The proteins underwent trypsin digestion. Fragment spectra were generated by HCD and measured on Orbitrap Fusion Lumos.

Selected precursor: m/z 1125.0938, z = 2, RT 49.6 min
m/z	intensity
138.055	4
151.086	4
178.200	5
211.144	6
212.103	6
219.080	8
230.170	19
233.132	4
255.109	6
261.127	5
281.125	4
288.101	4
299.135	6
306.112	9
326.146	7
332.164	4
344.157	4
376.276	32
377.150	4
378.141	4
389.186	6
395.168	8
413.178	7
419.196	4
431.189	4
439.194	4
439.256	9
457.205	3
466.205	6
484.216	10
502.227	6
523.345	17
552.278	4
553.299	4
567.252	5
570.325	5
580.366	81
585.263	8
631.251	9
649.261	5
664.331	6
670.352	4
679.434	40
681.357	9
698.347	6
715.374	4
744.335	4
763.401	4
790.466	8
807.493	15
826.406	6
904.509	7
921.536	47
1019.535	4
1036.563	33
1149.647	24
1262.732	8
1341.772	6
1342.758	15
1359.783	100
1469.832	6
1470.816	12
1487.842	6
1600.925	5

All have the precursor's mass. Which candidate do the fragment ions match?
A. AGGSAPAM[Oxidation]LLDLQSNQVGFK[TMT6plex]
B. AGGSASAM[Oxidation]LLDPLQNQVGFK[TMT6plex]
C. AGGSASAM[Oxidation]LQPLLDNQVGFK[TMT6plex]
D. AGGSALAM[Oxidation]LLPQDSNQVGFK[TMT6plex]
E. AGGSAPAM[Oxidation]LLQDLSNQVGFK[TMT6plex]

C fits best. b and y ion matches: 7 for A, 12 for B, 16 for C, 7 for D and 7 for E.

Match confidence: very strong, 99%
Peak labels:
376.276,y1
523.345,y2
580.366,y3
679.434,y4
807.493,y5
921.536,y6
1036.563,y7
1149.647,y8
1262.732,y9
1359.783,y10
1487.842,y11
1600.925,y12
344.157,b5
431.189,b6
502.227,b7
649.261,b8
790.466,y5-NH3
904.509,y6-NH3
1019.535,y7-NH3
1341.772,y10-H2O
1342.758,y10-NH3
1469.832,y11-H2O
1470.816,y11-NH3
255.109,b4-H2O
326.146,b5-H2O
413.178,b6-H2O
484.216,b7-H2O
585.263,b8-CH4SO
631.251,b8-H2O
698.347,b9-CH4SO
744.335,b9-H2O
826.406,b10-CH4SO
211.144,int. PL
219.080,int. AM[Oxidation]
233.132,int. M[Oxidation]L-CO
261.127,int. M[Oxidation]L
288.101,int. SAM[Oxidation]-H2O
306.112,int. SAM[Oxidation]
332.164,int. AM[Oxidation]L
377.150,int. ASAM[Oxidation]
389.186,int. M[Oxidation]LQ
419.196,int. SAM[Oxidation]L
439.256,int. PLLD
457.205,int. DNQV
553.299,int. PLLDN
681.357,int. PLLDNQ
230.170,whole tag